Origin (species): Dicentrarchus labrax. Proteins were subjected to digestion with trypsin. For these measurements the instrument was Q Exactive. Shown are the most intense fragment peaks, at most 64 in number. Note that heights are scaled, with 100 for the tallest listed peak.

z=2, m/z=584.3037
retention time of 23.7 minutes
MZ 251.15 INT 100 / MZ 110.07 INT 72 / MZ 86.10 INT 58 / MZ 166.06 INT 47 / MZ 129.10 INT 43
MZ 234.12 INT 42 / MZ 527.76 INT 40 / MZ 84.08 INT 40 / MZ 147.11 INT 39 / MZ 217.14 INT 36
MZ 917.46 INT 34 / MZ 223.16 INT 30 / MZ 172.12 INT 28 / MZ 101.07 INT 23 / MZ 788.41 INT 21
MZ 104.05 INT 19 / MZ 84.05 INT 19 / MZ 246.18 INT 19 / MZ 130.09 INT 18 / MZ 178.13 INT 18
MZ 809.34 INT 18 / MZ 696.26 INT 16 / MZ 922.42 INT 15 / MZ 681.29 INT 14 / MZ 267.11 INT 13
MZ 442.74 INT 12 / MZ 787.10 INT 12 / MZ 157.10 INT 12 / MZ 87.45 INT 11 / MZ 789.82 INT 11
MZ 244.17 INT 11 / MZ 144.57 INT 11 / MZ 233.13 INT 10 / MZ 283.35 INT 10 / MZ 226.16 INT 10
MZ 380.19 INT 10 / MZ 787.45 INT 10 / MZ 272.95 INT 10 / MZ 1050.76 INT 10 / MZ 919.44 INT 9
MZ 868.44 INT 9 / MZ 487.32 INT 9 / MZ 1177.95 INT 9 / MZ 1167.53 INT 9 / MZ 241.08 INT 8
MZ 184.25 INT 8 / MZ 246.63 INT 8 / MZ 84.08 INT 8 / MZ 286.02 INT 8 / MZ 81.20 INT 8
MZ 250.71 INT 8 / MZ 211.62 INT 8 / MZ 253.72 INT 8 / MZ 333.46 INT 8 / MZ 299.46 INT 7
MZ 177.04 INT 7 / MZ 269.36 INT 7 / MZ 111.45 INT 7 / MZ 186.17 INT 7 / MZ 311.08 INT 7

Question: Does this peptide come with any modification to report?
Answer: No reportable modification.

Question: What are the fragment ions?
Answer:
mz,ion
147.11,y1 +K
246.18,y2 +V
487.32,y4 +QL
788.41,y7 +DGE
917.46,y8 +E
527.76,y9++ +H
251.15,b2 +LH
380.19,b3 +E
681.29,b6 +DGE
809.34,b7 +Q
922.42,b8 +L
129.10,y1-H2O
130.09,y1-NH3
223.16,a2
267.11,HE internal
84.05,E-H2O immonium
84.08,K-NH3 immonium
86.10,L/I immonium
101.07,Q immonium
110.07,H immonium

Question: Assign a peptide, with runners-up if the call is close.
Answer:
#1 LHEDGEQLVK (99%)

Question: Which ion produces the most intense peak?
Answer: The ion observed at m/z 251.15 is b2. It represents the first 2 residues (LH), charge 1+.

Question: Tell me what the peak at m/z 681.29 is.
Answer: The identity of the m/z 681.29 peak is b6: the first 6 residues (LHEDGE), charge 1+.

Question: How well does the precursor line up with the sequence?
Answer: By calculation the m/z is 584.3039, which means an error of -0.3 ppm.